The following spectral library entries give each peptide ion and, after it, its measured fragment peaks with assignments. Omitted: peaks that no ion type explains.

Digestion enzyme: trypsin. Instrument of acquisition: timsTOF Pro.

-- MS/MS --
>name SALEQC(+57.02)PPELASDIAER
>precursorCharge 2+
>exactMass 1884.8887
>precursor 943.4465
M/Z;I [%];Ion
375.198;7;y3
493.247;6;y9-H2O++
529.262;16;b5
603.301;6;y5
671.291;26;b6-H2O
689.287;42;b6
743.349;18;y13++
807.880;11;y14++
874.463;9;y8
1100.559;21;y10
1125.521;5;b10
1180.595;6;y11-NH3
1197.596;100;y11
1357.620;21;y12
Reliability: 0.99